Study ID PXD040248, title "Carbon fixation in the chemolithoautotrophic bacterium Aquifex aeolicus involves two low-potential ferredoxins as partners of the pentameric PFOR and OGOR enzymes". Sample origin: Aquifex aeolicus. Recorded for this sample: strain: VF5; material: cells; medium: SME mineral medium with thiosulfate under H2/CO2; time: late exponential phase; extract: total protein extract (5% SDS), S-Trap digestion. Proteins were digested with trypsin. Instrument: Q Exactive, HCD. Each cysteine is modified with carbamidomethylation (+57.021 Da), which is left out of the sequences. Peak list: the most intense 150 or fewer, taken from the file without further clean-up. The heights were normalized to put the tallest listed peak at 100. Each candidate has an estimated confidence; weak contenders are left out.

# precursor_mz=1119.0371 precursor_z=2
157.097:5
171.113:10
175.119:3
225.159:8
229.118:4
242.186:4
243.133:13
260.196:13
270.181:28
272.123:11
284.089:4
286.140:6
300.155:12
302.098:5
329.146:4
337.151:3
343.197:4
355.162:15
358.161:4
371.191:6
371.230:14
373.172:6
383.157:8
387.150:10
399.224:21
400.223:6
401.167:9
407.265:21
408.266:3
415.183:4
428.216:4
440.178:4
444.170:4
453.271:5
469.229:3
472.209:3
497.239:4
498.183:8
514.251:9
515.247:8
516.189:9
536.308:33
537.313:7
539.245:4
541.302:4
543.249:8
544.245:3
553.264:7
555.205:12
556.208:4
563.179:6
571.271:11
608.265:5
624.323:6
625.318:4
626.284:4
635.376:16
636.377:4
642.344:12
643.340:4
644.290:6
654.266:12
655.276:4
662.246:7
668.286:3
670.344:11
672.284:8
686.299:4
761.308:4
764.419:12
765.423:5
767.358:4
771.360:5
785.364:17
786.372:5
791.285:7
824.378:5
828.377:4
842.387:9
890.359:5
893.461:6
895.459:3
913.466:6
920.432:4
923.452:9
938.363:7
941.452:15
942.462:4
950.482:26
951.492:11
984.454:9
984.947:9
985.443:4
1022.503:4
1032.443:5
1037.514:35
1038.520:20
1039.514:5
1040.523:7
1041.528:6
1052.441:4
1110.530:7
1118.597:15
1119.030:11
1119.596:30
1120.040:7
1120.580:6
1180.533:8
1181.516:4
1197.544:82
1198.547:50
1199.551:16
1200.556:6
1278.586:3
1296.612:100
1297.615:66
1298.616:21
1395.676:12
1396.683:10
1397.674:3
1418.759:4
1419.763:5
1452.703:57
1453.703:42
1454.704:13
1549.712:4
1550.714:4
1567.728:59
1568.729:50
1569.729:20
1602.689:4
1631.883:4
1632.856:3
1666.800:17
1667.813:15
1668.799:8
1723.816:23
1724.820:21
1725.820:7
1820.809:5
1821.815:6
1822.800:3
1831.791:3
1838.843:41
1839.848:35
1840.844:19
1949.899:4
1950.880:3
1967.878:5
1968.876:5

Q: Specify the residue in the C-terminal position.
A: Lysine (K)

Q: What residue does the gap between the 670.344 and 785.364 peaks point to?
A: The match is aspartate (D): gap 115.020, residue mass 115.027.

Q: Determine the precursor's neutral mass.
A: (m/z − 1.00728) × 2 = 2236.060 Da.

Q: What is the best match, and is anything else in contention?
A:
1. VGIEN[+0.9840]GVDGVVCSGEEVEFLK (99%)

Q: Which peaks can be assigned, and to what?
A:
  157.097 b2+
  171.113 internal GI
  229.118 internal EV
  242.186 a3+
  243.133 internal IE
  260.196 y2+
  270.181 b3+
  272.123 internal N[+0.9840]GV
  284.089 internal EN[+0.9840]G-H2O
  300.155 internal GIE
  302.098 internal EN[+0.9840]G
  329.146 internal GVDG
  358.161 internal IEN[+0.9840]
  371.191 internal VDGV
  371.230 a4+
  387.150 internal N[+0.9840]GVD
  399.224 b4+
  400.223 b4+ M+1
  401.167 internal EN[+0.9840]GV
  407.265 y3+
  408.266 y3+ M+1
  415.183 internal GIEN[+0.9840]
  514.251 b5+
  536.308 y4+
  537.313 y4+ M+1
  553.264 b6-H2O+
  571.271 b6+
  635.376 y5+
  636.377 y5+ M+1
  642.344 a7+
  670.344 b7+
  764.419 y6+
  765.423 y6+ M+1
  767.358 b8-H2O+
  785.364 b8+
  786.372 b8+ M+1
  824.378 b9-H2O+
  842.387 b9+
  893.461 y7+
  913.466 a10+
  923.452 b10-H2O+
  941.452 b10+
  942.462 b10+ M+1
  950.482 y8+
  951.492 y8+ M+1
  984.454 y18++
  984.947 y18++ M+1
  985.443 y18++ M+2
  1037.514 y9+
  1038.520 y9+ M+1
  1040.523 b11+
  1041.528 b11+ M+1
  1110.530 precursor-NH3++
  1119.030 precursor++
  1197.544 y10+
  1198.547 y10+ M+1
  1199.551 y10+ M+2
  1200.556 y10+ M+3
  1296.612 y11+
  1297.615 y11+ M+1
  1298.616 y11+ M+2
  1395.676 y12+
  1396.683 y12+ M+1
  1452.703 y13+
  1453.703 y13+ M+1
  1454.704 y13+ M+2
  1549.712 y14-H2O+
  1550.714 y14-H2O+ M+1
  1567.728 y14+
  1568.729 y14+ M+1
  1569.729 y14+ M+2
  1602.689 b16+
  1666.800 y15+
  1667.813 y15+ M+1
  1723.816 y16+
  1724.820 y16+ M+1
  1725.820 y16+ M+2
  1838.843 y17+
  1839.848 y17+ M+1
  1840.844 y17+ M+2
  1967.878 y18+
  1968.876 y18+ M+1

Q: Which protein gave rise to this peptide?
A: Orotidine 5'-phosphate decarboxylase (pyrF, O67520), residues 144 to 164.

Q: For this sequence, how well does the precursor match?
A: By calculation the m/z is 1119.0357, which means an error of +1.2 ppm.

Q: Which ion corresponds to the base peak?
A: mz=1296.612; ion=y11+; description=the last 11 residues (VCSGEEVEFLK), charge 1+

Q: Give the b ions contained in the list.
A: b2, b3, b4, b5, b6, b7, b8, b9, b10, b11 and b16.